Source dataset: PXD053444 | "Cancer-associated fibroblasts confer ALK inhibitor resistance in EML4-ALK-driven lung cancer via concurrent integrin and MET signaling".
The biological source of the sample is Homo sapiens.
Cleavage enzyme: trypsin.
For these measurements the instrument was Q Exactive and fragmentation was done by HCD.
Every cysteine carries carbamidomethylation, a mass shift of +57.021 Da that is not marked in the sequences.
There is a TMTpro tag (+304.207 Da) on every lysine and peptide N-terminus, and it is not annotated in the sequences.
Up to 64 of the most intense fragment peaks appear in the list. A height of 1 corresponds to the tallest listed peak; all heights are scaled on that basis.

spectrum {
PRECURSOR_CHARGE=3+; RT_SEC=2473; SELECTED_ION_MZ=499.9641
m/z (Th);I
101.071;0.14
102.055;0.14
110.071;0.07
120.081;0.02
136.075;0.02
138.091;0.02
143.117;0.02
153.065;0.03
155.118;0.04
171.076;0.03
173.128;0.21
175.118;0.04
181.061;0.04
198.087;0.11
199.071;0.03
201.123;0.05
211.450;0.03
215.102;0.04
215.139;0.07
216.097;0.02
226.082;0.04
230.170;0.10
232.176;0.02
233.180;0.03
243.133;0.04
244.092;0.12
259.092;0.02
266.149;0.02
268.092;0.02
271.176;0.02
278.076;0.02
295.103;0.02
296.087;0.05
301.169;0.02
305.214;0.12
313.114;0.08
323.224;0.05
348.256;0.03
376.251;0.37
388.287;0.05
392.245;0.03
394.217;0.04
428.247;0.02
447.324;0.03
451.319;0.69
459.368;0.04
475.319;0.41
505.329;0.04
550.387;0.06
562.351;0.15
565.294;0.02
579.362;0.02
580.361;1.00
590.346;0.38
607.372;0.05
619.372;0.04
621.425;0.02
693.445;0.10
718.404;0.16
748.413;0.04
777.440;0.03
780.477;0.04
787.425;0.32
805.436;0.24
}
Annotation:
- Q immonium, 101.071
- E immonium, 102.055
- internal SI-CO, 173.128
- internal QS-H2O, 198.087
- internal SI, 201.123
- internal VD, 215.102
- internal IE-CO, 215.139
- internal QS, 216.097
- internal IE, 243.133
- internal DQ, 244.092
- whole tag, 305.214
- a1, 348.256
- b1, 376.251
- a2, 447.324
- y1, 451.319
- b2, 475.319
- a3, 562.351
- y2, 580.361
- b3, 590.346
- y3, 693.445
- b4, 718.404
- a5, 777.440
- y4, 780.477
- b5-H2O, 787.425
- b5, 805.436
Suggested sequence: AVDQSIEK - 99%
Mods: only the fixed ones; Formula: C53[13C]14H114N12[15N]4O21; Calculated mass: 1496.8696 Da; Mass error: +0.6 ppm; Bond coverage: 7 of 7; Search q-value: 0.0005; Observed mass: 1496.870 Da; Residues whose order the peaks leave open: none